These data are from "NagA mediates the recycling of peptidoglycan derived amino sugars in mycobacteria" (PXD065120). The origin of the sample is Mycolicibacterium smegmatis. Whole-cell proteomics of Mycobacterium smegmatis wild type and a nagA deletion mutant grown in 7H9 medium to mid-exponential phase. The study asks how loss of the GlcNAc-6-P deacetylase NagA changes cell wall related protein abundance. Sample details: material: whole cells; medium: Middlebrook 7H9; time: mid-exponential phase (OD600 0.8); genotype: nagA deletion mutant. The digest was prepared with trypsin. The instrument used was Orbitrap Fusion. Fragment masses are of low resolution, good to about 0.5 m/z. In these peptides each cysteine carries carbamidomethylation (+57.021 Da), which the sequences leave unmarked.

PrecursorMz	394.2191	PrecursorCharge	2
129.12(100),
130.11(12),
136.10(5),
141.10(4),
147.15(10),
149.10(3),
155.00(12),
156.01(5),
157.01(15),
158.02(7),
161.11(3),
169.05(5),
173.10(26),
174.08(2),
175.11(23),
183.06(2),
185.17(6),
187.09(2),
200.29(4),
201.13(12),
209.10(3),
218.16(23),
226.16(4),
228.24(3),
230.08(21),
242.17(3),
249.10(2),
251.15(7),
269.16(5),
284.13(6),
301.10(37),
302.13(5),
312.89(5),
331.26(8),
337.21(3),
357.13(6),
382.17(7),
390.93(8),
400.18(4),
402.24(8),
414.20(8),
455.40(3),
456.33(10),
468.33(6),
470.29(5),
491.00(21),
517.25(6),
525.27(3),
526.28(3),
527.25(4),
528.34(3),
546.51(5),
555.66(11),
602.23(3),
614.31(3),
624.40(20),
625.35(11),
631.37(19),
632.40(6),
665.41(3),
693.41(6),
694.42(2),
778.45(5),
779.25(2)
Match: GVNDAIAK [very high]
PTMs: none | Precursor error: +0.1 ppm | Matched intensity: 41% | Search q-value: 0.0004 | Residues the ladder does not order: G1-V2
Interpreted peaks:
129.12 → a2
147.15 → y1
157.01 → b2
201.13 → y2-NH3
218.16 → y2
331.26 → y3
402.24 → y4
517.25 → y5
614.31 → y6-NH3
624.40 → b7-NH3
625.35 → b7-NH3 iso1
631.37 → y6
632.40 → y6 iso1